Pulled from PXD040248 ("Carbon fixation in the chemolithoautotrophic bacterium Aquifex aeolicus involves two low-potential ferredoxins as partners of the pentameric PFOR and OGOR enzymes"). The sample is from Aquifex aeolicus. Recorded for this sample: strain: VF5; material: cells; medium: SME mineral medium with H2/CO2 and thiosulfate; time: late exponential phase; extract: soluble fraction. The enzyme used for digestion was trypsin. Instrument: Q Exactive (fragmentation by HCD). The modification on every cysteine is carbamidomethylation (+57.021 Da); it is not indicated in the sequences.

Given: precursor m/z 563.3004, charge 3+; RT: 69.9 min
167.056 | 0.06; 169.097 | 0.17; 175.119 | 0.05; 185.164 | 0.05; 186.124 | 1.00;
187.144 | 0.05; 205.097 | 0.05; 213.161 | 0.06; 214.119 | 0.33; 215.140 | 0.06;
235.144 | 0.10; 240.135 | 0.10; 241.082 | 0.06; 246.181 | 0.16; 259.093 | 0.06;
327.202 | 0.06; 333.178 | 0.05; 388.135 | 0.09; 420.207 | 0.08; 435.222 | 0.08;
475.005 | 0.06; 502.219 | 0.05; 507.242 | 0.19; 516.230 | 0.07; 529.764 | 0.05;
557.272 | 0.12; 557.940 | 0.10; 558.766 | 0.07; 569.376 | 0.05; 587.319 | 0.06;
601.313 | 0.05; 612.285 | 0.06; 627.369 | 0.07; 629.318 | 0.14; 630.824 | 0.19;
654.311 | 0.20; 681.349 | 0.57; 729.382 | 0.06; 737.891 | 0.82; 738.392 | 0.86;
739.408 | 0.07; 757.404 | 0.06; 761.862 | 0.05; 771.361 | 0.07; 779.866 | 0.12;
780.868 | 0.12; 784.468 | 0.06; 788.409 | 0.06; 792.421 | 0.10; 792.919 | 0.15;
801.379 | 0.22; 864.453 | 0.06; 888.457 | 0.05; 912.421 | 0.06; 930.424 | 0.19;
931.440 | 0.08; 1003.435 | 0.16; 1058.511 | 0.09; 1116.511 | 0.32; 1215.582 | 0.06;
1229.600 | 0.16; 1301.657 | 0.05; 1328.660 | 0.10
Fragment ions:
y2	246.181
y11 2+	630.824
y12 2+	681.349
y13 2+	737.891
b2	214.119
b3	327.202
y13-NH3 2+	729.382
a2	186.124
y13 2+ iso1	738.392
Sequence: NVITSERPSTEDIVK, 0.90
Mods: none
Molecular formula: C71H122N20O27
Calculated monoisotopic mass: 1686.8788 Da
Mass error: +0.3 ppm
Explained intensity: 45%
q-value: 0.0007
From protein: Uroporphyrinogen-III synthase (aq_1771, O67647)
Protein positions: 225-239
Taxon: Aquifex aeolicus
Observed mass: 1686.879 Da
Residues the ladder does not order: N1-V2, S5-I13, V14-K15